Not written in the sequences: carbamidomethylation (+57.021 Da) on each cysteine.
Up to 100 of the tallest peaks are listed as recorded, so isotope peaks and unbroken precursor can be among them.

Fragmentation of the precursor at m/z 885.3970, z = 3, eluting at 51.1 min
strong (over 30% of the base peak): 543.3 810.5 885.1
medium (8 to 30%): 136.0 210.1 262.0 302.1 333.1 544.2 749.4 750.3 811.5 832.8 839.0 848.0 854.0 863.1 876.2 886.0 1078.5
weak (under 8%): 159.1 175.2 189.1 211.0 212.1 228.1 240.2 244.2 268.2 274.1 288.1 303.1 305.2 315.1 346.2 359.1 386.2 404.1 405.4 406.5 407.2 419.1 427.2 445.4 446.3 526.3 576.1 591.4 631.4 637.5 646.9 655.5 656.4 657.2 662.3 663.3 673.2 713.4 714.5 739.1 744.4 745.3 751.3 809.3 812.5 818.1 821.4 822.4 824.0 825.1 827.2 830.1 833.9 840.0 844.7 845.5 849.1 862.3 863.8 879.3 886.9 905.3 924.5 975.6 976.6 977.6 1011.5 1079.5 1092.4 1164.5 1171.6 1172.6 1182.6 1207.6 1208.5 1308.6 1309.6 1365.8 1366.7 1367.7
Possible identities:
#1 WSGQTAICDN(deam)GAGYCSNPGIPIGTR as its M+1 isotope (80%)
#2 WSGQ(deam)TAICDN(deam)GAGYCSNPGIPIGTR (10%)
From protein: Complement factor B (CFB, P00751)
Position in protein: 151-175
Peak annotations (best match): y1 (175.2); y3 (333.1); y4 (446.3); y5 (543.3); y6 (656.4); y7 (713.4); y8 (810.5); y9 (924.5); y10 (1011.5); y11 (1171.6); y16++ (818.1); b2 (274.1); b6 (631.4); b7 (744.4); y3-H2O (315.1); y5-NH3 (526.3); prec-H2O+++ (879.3); imm Y (136.0); imm W (159.1); y5 isotope (544.2); y7 isotope (714.5); y8 isotope (811.5); y11 isotope (1172.6)

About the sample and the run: This one is from Homo sapiens. Recorded for this sample: material: cerebrospinal fluid; clinical group: non-pregnant. enzyme=trypsin. The peptide ions were fragmented by HCD; the mass spectrometer was Orbitrap Fusion Lumos. Fragments were measured at unit resolution, so match them within 0.5 m/z.